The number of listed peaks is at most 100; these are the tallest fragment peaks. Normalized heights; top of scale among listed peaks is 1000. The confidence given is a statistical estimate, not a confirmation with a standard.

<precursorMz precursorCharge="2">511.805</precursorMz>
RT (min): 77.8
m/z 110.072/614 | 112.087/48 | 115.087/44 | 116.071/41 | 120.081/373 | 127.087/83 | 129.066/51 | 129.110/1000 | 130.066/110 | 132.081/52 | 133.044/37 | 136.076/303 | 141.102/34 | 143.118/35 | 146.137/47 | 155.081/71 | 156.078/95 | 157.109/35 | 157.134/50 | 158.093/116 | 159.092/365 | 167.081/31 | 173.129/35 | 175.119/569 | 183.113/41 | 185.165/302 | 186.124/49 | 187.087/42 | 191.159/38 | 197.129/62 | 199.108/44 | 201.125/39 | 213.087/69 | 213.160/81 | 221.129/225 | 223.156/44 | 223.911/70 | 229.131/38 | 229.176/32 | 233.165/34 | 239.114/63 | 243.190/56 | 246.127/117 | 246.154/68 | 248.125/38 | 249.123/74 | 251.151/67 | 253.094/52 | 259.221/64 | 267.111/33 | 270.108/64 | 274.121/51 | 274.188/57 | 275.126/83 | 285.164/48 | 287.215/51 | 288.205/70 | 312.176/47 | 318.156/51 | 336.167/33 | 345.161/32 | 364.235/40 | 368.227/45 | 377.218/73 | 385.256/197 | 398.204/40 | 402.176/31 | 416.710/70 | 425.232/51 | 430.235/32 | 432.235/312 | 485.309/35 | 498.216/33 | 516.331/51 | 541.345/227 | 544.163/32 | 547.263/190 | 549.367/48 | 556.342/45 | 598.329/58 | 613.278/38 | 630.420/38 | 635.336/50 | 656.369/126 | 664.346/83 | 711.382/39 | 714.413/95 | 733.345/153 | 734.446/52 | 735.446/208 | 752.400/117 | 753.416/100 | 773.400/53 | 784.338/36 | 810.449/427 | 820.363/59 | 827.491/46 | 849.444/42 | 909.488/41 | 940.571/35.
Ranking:
1. LVGPDGVPLR	99%
Modifications: none
Molecular formula: C46H79N13O13
Calculated monoisotopic mass: 1021.5920 Da
Explained intensity: 25%
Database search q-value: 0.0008
From protein: Glutathione peroxidase 1 (GPX1, P07203)
Observed mass: 1021.595 Da
Fragment annotation:
112.087 imm(R-NH3)
157.109 y_1-H2O
158.093 y_1-NH3
175.119 y_1
185.165 a_2
213.160 b_2
270.108 int(GPD)
288.205 y_2
368.227 y_3-NH3
377.218 y_7++
385.256 y_3
541.345 y_5
656.369 y_6
753.416 y_7
810.449 y_8

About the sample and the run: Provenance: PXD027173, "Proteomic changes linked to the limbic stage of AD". The sample analysed here came from Homo sapiens. enzyme=trypsin. Note that the data were acquired on Q Exactive HF with HCD fragmentation.